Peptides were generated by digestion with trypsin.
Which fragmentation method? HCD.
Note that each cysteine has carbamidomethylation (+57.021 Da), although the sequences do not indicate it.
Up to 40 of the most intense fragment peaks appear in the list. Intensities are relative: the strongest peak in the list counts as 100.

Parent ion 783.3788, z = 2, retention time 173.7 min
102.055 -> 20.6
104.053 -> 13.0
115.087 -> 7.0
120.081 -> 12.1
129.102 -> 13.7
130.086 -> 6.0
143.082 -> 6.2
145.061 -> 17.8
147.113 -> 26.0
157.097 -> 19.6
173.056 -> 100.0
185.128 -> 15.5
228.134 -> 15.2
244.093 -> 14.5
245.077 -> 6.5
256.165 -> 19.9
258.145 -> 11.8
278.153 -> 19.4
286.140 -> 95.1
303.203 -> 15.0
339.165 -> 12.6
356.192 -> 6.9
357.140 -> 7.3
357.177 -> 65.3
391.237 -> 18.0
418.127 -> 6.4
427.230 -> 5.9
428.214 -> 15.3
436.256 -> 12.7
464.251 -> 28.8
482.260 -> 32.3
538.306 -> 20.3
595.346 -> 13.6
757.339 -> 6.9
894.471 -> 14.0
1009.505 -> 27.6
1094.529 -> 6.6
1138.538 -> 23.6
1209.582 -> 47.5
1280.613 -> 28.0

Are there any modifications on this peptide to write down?
Yes. To be listed: carbamylation on the N-terminus.

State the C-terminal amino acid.
K = lysine.

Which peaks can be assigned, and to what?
[(147.113, "y1 +K"), (278.153, "y2 +M"), (391.237, "y3 +L"), (538.306, "y4 +F"), (894.471, "y7 +EQV"), (1009.505, "y8 +D"), (1138.538, "y9 +E"), (1209.582, "y10 +A"), (1280.613, "y11 +A"), (173.056, "b1 +(carb)-E"), (286.140, "b2 +L"), (357.177, "b3 +A"), (428.214, "b4 +A"), (129.102, "y1-H2O"), (130.086, "y1-NH3"), (339.165, "b3-H2O"), (145.061, "a1"), (258.145, "a2"), (115.087, "AA-CO internal"), (143.082, "AA internal"), (185.128, "LA internal"), (228.134, "QV internal"), (245.077, "ED internal"), (256.165, "LAA internal"), (102.055, "imm E"), (104.053, "imm M"), (120.081, "imm F")]

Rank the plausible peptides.
(carb)-ELAAEDEQVFLMK
Assignment confidence: firm, 99%
Alternative assignments: nothing close

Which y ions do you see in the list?
y1, y2, y3, y4, y7, y8, y9, y10 and y11.